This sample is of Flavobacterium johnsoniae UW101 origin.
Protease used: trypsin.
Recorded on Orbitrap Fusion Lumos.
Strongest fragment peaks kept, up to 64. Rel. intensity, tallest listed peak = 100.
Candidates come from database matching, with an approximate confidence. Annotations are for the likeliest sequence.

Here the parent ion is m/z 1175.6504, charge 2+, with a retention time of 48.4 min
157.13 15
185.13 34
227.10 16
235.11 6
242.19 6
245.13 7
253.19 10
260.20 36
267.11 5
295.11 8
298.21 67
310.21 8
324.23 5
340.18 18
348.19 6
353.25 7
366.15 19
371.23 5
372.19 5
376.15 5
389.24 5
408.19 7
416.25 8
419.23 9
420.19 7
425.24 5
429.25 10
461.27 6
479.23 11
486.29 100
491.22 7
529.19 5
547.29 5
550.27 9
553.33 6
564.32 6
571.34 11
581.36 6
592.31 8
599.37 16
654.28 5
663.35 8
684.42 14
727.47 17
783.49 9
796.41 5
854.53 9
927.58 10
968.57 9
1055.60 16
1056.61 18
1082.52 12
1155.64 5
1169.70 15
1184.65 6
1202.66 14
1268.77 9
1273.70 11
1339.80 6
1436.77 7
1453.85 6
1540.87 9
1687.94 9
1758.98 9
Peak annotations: 260.20 (y2 +LK), 389.24 (y3 +E), 486.29 (y4 +P), 599.37 (y5 +I), 727.47 (y6 +K), 927.58 (y8 +SI), 1056.61 (y9 +E), 1169.70 (y10 +I), 1268.77 (y11 +V), 1339.80 (y12 +A), 1453.85 (y13 +N), 1540.87 (y14 +S), 1687.94 (y15 +F), 1758.98 (y16 +A), 185.13 (b2 +AL), 298.21 (b3 +L), 429.25 (b4 +M), 592.31 (b5 +Y), 663.35 (b6 +A), 1082.52 (b10), 242.19 (y2-H2O), 371.23 (y3-H2O), 581.36 (y5-H2O), 157.13 (a2), 564.32 (a5), 227.10 (int(PE)), 235.11 (int(YA)), 245.13 (int(LM)), 267.11 (int(MY-CO)), 295.11 (int(MY)), 340.18 (int(IPE)), 366.15 (int(MYA)), 372.19 (int(SNAV)), 408.19 (int(LMY)), 420.19 (int(AFSN)), 479.23 (int(LMYA))
Peptide matches:
* ALLMYAFSNAVIESIKIPELK (99%)
Precursor mass error: -6.6 ppm
Explained intensity: 71%
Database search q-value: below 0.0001
Species: Flavobacterium johnsoniae